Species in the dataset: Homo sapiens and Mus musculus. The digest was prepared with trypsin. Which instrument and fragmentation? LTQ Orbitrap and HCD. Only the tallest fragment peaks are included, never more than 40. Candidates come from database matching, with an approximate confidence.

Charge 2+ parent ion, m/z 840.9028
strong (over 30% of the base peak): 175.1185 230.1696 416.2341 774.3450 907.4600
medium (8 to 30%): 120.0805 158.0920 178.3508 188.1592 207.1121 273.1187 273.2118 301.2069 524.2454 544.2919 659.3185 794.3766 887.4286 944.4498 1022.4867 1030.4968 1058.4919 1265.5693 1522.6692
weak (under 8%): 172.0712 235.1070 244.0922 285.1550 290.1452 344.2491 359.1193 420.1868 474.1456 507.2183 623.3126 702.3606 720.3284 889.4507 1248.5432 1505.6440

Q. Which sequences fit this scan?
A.
  (+229.16)-ADQDDIGNVSFDR (confidence 0.99)

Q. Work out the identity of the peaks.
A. 120.0805 F immonium, 158.0920 y1-NH3, 172.0712 int. GN, 175.1185 y1, 207.1121 int. SF-CO, 230.1696 cleaved tag, 235.1070 int. SF, 244.0922 int. DQ, 273.1187 y2-NH3, 273.2118 a1, 285.1550 int. IGN, 290.1452 y2, 301.2069 b1, 359.1193 int. DQD, 416.2341 b2, 420.1868 y3-NH3, 474.1456 int. DQDD, 507.2183 y4-NH3, 524.2454 y4, 544.2919 b3, 623.3126 y5, 659.3185 b4, 720.3284 y6-NH3, 774.3450 b5, 794.3766 y7, 887.4286 b6, 889.4507 y8-H2O, 907.4600 y8, 944.4498 b7, 1022.4867 y9, 1030.4968 a8, 1058.4919 b8, 1248.5432 y11-NH3, 1265.5693 y11

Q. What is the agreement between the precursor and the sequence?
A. Theoretical m/z = 840.9050, thus error = -2.6 ppm.

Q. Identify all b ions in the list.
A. b1, b2, b3, b4, b5, b6, b7 and b8.

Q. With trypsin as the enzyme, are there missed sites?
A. Zero.